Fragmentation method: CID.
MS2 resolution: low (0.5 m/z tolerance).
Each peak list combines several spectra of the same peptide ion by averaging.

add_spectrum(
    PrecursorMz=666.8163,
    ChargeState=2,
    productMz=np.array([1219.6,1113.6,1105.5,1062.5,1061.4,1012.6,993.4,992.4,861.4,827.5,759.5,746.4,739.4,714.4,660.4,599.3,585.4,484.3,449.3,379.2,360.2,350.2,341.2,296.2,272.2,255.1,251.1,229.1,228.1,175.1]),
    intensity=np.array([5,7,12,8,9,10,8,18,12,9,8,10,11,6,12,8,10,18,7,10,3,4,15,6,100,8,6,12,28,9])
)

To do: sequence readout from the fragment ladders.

Since the precursor at m/z 666.8163 has charge 2+, its neutral mass is 1331.618 Da.

We read the y series from the C-terminus, starting from water plus a proton (19.018):
y1 175.1: +156.1 = R
y2 272.2: +97.1 = P
y4 484.3: +212.1 = a gap that fits D + P, or L/I + V (order open)
y5 599.3: +115.0 = D
y6 746.4: +147.1 = F
y7 861.4: +115.0 = D
y8 992.4: +131.0 = M
y9 1105.5: +113.1 = L/I
y10 1219.6: +114.1 = N
Taking the last y ion from MH+ leaves 113.0 = L/I

Start at 1.007 (a proton) and follow the b series from the N-terminus:
b2 228.1: +227.1 = a gap that fits A + R, or K/Q + V, or L/I + N (order open)
b3 341.2: +113.1 = L/I
b(n) 1061.4: +720.2 = a gap, left open
Interval from the last b ion to the full peptide (MH+ less H2O): 253.2 = a gap that fits P + R (order open)

These steps get as far as LNLMDFD(212.1 Da)PR, leaving the gaps open. Each L may be isoleucine.

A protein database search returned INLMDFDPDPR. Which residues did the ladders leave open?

Gap 212.1 -> PD (212.080)
The whole peptide comes to 1331.618 Da, against 1331.618 measured.

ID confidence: 99%
Interpreted peaks: 175.1: y1; 228.1: b2; 255.1: y2-NH3; 272.2: y2; 341.2: b3; 484.3: y4; 599.3: y5; 746.4: y6; 861.4: y7; 992.4: y8; 993.4: y8 13C; 1061.4: b9; 1062.5: b9 13C; 1105.5: y9; 1219.6: y10